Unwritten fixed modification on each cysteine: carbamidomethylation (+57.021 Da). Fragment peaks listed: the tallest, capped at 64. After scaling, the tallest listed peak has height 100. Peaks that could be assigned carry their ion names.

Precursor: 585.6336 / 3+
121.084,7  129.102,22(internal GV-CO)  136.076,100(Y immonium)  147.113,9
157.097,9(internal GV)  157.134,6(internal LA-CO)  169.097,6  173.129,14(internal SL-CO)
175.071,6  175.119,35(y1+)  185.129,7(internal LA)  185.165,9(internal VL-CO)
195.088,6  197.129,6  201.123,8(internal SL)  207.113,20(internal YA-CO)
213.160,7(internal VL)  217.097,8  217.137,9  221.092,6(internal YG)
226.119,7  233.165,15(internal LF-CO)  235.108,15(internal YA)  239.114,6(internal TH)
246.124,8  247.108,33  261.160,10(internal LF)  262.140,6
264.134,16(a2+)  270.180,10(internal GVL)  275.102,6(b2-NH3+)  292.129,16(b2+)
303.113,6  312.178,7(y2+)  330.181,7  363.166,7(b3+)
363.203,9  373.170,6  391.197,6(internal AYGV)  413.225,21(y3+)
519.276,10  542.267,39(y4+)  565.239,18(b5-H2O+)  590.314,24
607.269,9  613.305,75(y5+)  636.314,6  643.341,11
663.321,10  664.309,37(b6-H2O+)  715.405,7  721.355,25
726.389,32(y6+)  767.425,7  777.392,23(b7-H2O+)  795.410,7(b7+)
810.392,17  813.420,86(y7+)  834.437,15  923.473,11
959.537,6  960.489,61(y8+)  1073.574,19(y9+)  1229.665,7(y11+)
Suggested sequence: QYAYGVLFSLAETHR, probability 0.99
Modifications: none; Calculated mass: 1753.8788 Da; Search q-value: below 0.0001; Protein match: Constitutive coactivator of PPAR-gamma-like protein 2 (fam120c, A0A8P4GN28); Residues: 588-602

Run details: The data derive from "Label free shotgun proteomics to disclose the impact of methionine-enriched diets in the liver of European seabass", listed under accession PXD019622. This sample is of Dicentrarchus labrax origin. The digest was prepared with trypsin. Measurements were performed with Q Exactive as the instrument.